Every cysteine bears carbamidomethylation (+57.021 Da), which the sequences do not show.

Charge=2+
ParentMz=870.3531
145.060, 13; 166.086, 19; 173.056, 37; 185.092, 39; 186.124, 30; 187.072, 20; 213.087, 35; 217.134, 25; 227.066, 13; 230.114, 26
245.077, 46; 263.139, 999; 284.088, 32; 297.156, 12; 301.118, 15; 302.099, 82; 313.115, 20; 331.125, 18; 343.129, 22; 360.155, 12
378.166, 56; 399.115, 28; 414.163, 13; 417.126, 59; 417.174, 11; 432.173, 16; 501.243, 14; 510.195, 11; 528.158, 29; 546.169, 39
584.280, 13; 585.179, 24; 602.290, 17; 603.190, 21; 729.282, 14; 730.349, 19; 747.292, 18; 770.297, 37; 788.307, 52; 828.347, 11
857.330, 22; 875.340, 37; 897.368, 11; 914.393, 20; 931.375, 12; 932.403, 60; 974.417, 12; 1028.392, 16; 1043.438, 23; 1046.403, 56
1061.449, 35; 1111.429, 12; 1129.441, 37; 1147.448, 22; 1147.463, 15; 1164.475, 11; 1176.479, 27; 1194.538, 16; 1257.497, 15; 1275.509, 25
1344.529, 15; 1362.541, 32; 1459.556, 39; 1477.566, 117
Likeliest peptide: DGEDEGKGSGNTQSDPF
Posterior probability: 99%
PTMs: none
Molecular formula: C69H102N20O33
Protein: Synaptonemal complex protein 4 (syp-4, Q9N5K3)
Protein positions: 546-562
Peak labels: 145.06 = a2, 166.09 = y1, 173.06 = b2, 185.09 = internal-DP-CO, 186.12 = internal-GK, 187.07 = internal-GE, 213.09 = internal-DP, 227.07 = internal-ED-H2O, 230.11 = internal-TQ, 245.08 = internal-ED, 263.14 = y2, 284.09 = b3-H2O, 302.10 = b3, 313.12 = internal-QSD-H2O, 331.13 = internal-QSD, 360.16 = y3-H2O, 378.17 = y3, 399.12 = b4-H2O, 417.13 = b4, 432.17 = internal-TQSD, 528.16 = b5-H2O, 546.17 = b5, 585.18 = b6-H2O, 603.19 = b6, 770.30 = b8-H2O, 788.31 = b8, 857.33 = b9-H2O, 875.34 = b9, 1028.39 = b11-H2O, 1046.40 = b11, 1129.44 = b12-H2O, 1147.45 = b12, 1194.54 = y12, 1257.50 = b13-H2O, 1275.51 = b13, 1344.53 = b14-H2O, 1362.54 = b14, 1459.56 = b15-H2O, 1477.57 = b15

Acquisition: The origin of the sample is Caenorhabditis elegans. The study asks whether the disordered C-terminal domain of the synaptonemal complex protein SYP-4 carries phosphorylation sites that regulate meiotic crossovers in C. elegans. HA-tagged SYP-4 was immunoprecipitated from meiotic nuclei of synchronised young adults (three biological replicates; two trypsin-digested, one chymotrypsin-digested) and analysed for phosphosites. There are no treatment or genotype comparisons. Recorded for this sample: strain: syp-4::ha(ie29); gfp::cosa-1(meIs8); genotype: HA-tagged SYP-4, GFP-tagged COSA-1; material: meiotic nuclei from germline; time: young adult (48 hours after L1); medium: peptone-enriched nematode growth medium with E. coli OP50; treatment: bait: anti-HA antibody (SYP-4::HA); extract: anti-HA immunoprecipitation, in-gel digestion. Protease: chymotrypsin.